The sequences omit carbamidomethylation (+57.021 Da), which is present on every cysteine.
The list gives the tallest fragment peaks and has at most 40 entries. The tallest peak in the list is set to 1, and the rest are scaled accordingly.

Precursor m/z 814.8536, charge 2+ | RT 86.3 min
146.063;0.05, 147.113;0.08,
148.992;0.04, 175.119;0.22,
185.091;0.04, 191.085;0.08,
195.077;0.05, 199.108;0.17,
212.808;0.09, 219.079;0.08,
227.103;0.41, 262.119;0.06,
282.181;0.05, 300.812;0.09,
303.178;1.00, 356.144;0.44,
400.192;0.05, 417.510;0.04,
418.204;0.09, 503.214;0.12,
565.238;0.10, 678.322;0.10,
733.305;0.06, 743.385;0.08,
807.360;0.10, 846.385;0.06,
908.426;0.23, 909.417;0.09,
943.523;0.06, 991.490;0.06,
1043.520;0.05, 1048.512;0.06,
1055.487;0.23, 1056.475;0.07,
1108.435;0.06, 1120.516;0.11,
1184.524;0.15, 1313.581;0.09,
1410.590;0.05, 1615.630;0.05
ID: MSPEEFTEIM[+15.9949]N[+0.9840]QR
Probability correct: 0.98
Modifications: oxidation on M10 and deamidation on N11
Elemental formula: C67H105N17O26S2
Precursor mass error: +4.2 ppm
Matched intensity: 70%
Bonds covered: 10 of 12
Protein match: Hydroxymethylglutaryl-CoA synthase, mitochondrial (Hmgcs2, P22791)
Taxon: Rattus norvegicus
Order not shown by the fragments: M1-S2, F6-T7
Ion assignments:
146.063;0.05 (?), 147.113;0.08 (?),
148.992;0.04 (?), 175.119;0.22 (y1+),
185.091;0.04 (int SP), 191.085;0.08 (a2+),
195.077;0.05 (?), 199.108;0.17 (int PE-CO),
212.808;0.09 (?), 219.079;0.08 (b2+),
227.103;0.41 (int PE), 262.119;0.06 (?),
282.181;0.05 (?), 300.812;0.09 (?),
303.178;1.00 (y2+), 356.144;0.44 (int PEE),
400.192;0.05 (y3-H2O+), 417.510;0.04 (?),
418.204;0.09 (y3+), 503.214;0.12 (int PEEF),
565.238;0.10 (y4+), 678.322;0.10 (y5+),
733.305;0.06 (int PEEFTE), 743.385;0.08 (?),
807.360;0.10 (y6+), 846.385;0.06 (?),
908.426;0.23 (?), 909.417;0.09 (?),
943.523;0.06 (?), 991.490;0.06 (y8-CH4SO+),
1043.520;0.05 (?), 1048.512;0.06 (?),
1055.487;0.23 (y8+), 1056.475;0.07 (?),
1108.435;0.06 (?), 1120.516;0.11 (?),
1184.524;0.15 (y9+), 1313.581;0.09 (y10+),
1410.590;0.05 (?), 1615.630;0.05 (?)

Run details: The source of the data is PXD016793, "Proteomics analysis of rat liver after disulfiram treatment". The sample analysed here came from Rattus norvegicus. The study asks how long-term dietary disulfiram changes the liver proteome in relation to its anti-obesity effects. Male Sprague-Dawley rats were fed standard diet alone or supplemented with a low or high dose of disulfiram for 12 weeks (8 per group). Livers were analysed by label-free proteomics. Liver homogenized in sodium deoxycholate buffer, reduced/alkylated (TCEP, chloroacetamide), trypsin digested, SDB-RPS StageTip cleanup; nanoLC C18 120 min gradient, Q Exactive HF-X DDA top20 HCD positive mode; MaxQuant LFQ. Digest: trypsin. The peptide ions were fragmented by HCD.